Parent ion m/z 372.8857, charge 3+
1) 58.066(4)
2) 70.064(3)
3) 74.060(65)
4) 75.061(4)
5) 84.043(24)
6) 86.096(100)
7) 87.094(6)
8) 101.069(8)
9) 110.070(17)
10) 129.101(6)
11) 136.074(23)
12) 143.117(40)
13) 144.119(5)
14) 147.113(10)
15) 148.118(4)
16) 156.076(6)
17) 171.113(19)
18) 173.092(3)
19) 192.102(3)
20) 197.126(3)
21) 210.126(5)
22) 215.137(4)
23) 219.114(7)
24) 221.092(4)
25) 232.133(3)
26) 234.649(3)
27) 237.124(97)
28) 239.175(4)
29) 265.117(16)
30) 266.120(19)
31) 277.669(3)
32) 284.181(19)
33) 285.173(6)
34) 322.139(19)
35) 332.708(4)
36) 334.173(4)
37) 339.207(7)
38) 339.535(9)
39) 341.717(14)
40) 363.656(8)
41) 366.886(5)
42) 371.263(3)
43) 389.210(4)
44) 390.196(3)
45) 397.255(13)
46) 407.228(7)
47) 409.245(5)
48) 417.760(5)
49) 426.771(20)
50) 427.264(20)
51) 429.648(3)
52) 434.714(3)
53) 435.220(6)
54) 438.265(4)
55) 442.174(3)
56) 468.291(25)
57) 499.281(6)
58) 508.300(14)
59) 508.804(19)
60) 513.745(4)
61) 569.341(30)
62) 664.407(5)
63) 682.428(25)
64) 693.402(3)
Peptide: TYGILTAIHK
Est. probability: 0.99
Alternative assignments: nothing close
Modified residues: none | Formula: C52H85N13O14 | Theoretical neutral mass: 1115.6339 Da | Matched intensity: 73% | Cleavages seen: 8 of 9 | Protein match: A-type ATP synthase subunit A (atpA, I3R1D1) | Neutral mass: 1115.635 Da | Order taken from the database: I8-H9
Peak assignments: 147.11 [y1] | 74.06 [y1++] | 397.26 [y3] | 468.29 [y4] | 234.65 [y4++] | 569.34 [y5] | 285.17 [y5++] | 682.43 [y6] | 341.72 [y6++] | 426.77 [y8++] | 508.30 [y9++] | 265.12 [b2] | 322.14 [b3] | 435.22 [b4] | 129.10 [y1-H2O] | 664.41 [y6-H2O] | 332.71 [y6-H2O++] | 417.76 [y8-H2O++] | 237.12 [a2] | 407.23 [a4] | 366.89 [precursor-H2O+++] | 143.12 [int(GI-CO)] | 171.11 [int(GI)] | 173.09 [int(TA)] | 215.14 [int(LT)] | 221.09 [int(YG)] | 334.17 [int(YGI)] | 86.10 [imm L/I] | 110.07 [imm H] | 136.07 [imm Y] | 144.12 [int(GI-CO) M+1]

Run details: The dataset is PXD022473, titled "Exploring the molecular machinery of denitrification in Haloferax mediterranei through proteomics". Organism: Haloferax mediterranei ATCC 33500. Experimental condition: strain: R-4 (ATCC 33500); material: membrane fraction (detergent micelles); genotype: wild type; treatment: anaerobic with 50 mM nitrate (denitrifying); time: 6 days anaerobic incubation; medium: 20% salt water with 0.5% yeast extract; extract: Triton X-100 solubilised membrane proteins; method: reversed-phase peptide LC, positive ESI QTOF, Auto MS/MS. Digest: trypsin. The fragments were produced by CID.